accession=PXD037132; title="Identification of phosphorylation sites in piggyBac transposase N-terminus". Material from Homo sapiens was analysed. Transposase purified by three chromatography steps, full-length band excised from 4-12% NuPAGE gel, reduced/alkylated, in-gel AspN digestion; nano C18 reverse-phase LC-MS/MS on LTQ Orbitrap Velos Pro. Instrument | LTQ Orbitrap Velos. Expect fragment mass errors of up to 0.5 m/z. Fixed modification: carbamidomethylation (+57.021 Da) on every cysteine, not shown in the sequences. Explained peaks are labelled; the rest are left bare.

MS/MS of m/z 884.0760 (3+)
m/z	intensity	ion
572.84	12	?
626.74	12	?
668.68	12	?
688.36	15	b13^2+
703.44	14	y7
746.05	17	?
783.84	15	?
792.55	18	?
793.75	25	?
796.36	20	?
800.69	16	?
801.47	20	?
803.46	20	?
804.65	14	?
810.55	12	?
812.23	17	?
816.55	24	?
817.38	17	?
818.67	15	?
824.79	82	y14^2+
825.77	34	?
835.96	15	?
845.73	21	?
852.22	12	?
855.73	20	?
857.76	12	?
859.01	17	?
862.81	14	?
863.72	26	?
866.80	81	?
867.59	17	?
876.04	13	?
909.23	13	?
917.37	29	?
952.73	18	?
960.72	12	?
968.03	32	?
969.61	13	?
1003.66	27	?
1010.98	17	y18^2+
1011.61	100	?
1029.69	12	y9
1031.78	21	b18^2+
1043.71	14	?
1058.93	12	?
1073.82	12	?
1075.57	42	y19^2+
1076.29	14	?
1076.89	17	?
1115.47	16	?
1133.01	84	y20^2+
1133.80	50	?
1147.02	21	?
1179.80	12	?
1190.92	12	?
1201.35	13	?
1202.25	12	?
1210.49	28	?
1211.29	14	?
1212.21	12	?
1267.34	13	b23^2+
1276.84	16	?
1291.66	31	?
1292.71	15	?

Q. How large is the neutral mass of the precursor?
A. The m/z less the proton mass (1.00728), all multiplied by 3, is 2649.206 Da.

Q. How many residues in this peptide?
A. It has 24 residues.

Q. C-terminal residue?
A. V = valine.

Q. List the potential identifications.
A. DASINESTGKPQM(ox)VM(ox)YYNQTKGGV
Est. probability: 98%
Other candidates: none close

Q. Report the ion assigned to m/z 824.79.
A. The peak at m/z 824.79 is y14^2+: the last 14 residues (PQMVMYYNQTKGGV), charge 2+.